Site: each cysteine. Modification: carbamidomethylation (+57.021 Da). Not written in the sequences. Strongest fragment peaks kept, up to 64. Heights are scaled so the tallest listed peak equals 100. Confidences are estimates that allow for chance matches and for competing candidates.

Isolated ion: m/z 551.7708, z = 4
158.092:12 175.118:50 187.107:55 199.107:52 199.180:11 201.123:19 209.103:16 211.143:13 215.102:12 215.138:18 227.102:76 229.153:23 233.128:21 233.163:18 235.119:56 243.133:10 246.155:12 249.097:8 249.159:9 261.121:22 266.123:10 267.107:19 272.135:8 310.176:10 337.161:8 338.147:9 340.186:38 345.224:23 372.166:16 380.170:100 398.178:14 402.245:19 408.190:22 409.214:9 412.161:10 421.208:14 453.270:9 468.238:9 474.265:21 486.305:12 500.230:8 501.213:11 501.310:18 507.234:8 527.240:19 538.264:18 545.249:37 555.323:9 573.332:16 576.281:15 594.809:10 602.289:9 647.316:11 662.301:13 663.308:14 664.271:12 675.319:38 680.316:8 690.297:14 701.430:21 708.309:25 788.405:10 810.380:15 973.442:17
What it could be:
* HPYFYAPELLYYAHQ[Deamidated]YK - 90%
Calculated mass: 2203.0415 Da
Precursor error: +5.7 ppm
Bonds covered: 9 of 16
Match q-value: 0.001
From protein: Albumin (ALB, A0A6I9IHM8)
Protein positions: 169-185
Protein's organism: Vicugna pacos
Ions assigned: b2+ 235.119, y2+ 310.176, AHQ[Deamidated] internal 338.147, PEL internal 340.186, YAH internal 372.166, b3-H2O+ 380.170, b3+ 398.178, PYF internal 408.190, y3-H2O+ 421.208, PELL internal 453.270, YAHQ[Deamidated] internal 501.213, b4-H2O+ 527.240, b4+ 545.249, y4+ 576.281, y5+ 647.316, a5+ 680.316, b5-H2O+ 690.297, b5+ 708.309, y6+ 810.380, y7+ 973.442

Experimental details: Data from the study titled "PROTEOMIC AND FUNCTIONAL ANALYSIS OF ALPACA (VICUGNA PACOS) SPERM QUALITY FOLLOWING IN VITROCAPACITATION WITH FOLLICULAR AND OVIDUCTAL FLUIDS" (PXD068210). The sample was sourced from Vicugna pacos. Recorded for this sample: material: follicular fluid; time: preovulatory (7-9 mm follicles). Proteins were cut into peptides with trypsin. Recorded with HCD fragmentation (instrument: Q Exactive).